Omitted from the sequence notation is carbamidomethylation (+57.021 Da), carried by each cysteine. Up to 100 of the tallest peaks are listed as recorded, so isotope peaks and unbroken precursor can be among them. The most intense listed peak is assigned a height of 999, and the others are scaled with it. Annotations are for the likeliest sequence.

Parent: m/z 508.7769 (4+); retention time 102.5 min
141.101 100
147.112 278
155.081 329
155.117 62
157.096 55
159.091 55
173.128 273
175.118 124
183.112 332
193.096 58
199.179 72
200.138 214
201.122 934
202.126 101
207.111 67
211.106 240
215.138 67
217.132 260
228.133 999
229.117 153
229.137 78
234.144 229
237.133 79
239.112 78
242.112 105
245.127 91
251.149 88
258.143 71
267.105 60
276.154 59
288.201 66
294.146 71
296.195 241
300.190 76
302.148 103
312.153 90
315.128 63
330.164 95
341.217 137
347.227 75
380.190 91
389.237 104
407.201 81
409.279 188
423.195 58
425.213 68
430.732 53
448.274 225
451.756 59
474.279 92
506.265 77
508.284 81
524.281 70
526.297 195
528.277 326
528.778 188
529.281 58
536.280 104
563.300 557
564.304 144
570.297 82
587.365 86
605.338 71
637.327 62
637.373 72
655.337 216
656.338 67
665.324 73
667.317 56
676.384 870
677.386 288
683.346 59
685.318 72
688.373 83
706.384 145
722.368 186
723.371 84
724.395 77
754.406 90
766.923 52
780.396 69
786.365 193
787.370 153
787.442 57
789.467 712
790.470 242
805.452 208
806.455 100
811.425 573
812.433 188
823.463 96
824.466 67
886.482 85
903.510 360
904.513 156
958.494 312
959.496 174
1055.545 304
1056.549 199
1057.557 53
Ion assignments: 147.11 [y1] | 276.15 [y2] | 389.24 [y3] | 526.30 [y4] | 655.34 [y5] | 754.41 [y6] | 811.43 [y7] | 958.49 [y8] | 1055.55 [y9] | 528.28 [y9++] | 155.08 [b2] | 242.11 [b3] | 258.14 [y2-H2O] | 508.28 [y4-H2O] | 637.33 [y5-H2O] | 430.73 [b9-H2O++] | 300.19 [internal-SLV] | 302.15 [internal-PFG] | 380.19 [internal-EHL] | 423.20 [internal-GVEH] | 425.21 [internal-VHTS] | 667.32 [internal-PFGVEH] | 528.78 [y9++ iso1] | 529.28 [y9++ iso2] | 656.34 [y5 iso1] | 812.43 [y7 iso1] | 959.50 [y8 iso1] | 1056.55 [y9 iso1] | 1057.56 [y9 iso2]
Candidate peptides:
#1 GPSLVVHTSVPFGVEHLEK: 99%
Formula: C93H146N24O27; Theoretical neutral mass: 2031.0789 Da; Precursor mass error: -0.2 ppm; Matched intensity: 27%; Bond coverage: 11 of 18; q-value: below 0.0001; Source protein: Renalase, FAD-dependent amine oxidase (RNLS, A0A671XG29)

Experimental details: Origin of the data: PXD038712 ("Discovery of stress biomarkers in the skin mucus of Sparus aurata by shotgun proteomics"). Sample source (organism): Sparus aurata. The sample: material: skin mucus; treatment: hypoxia. Digestion: trypsin. Spectrometer: Q Exactive.